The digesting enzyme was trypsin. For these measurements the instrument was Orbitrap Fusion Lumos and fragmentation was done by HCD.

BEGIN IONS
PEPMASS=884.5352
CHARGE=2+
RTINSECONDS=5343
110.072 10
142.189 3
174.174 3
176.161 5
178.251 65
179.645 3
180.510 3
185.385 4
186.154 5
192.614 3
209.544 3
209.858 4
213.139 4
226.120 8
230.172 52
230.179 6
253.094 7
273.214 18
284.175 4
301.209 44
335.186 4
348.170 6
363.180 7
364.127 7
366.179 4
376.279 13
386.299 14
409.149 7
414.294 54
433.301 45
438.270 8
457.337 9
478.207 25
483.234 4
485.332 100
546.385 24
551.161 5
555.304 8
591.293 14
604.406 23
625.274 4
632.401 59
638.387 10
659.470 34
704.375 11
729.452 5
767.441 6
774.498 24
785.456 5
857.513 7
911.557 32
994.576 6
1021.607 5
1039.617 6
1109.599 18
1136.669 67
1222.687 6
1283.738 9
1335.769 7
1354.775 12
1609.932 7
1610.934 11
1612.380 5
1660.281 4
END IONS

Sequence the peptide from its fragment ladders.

Precursor neutral mass is 1767.056 Da (m/z 884.5352, charge state 2+).

Reading the y ions from the C-terminus, with water plus a proton (19.018) as the start:
y1 376.279: +357.261 = K(+229.16)
y2 433.301: +57.022 = G
y3 546.385: +113.084 = L/I
y4 659.470: +113.085 = L/I
y5 774.498: +115.028 = D
y6 911.557: +137.059 = H
y7 1039.617: +128.060 = Q
y8 1136.669: +97.052 = P
y9 1283.738: +147.069 = F
y10 1354.775: +71.037 = A
From the last y ion to the whole peptide (MH+): 413.29 = possibly A + L/I, after taking off the terminal +229.16 (order not shown)

b ions, from the N-terminus, starting at a proton (1.007):
b1 301.209: +300.202 = A with the terminal +229.16
b2 414.294: +113.085 = L/I
b3 485.332: +71.038 = A
b4 632.401: +147.069 = F
b5 729.452: +97.051 = P
b6 857.513: +128.061 = Q
b7 994.576: +137.063 = H
b8 1109.599: +115.023 = D
b9 1222.687: +113.088 = L/I
b10 1335.769: +113.082 = L/I
End of the b ladder to MH+ - H2O: 414.28 = possibly G + K(+229.16) (order not shown)

The match is (tmt)-AIAFPQHDIIGK(tmt) (calculated mass 1767.045 Da). Note that the steps do not separate L from I.

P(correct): 99%
Matched peaks: imm. H 110.072 | int. PQ 226.120 | whole tag 230.172 | int. HD 253.094 | a1 273.214 | b1 301.209 | int. PQH 363.180 | int. HDI 366.179 | y1 376.279 | a2 386.299 | b2 414.294 | y2 433.301 | a3 457.337 | int. PQHD 478.207 | b3 485.332 | y3 546.385 | b8²⁺ 555.304 | int. PQHDI 591.293 | a4 604.406 | b4 632.401 | y4 659.470 | int. PQHDII 704.375 | b5 729.452 | y5 774.498 | b6 857.513 | y6 911.557 | b7 994.576 | y7-H2O 1021.607 | y7 1039.617 | b8 1109.599 | y8 1136.669 | b9 1222.687 | y9 1283.738 | b10 1335.769 | y10 1354.775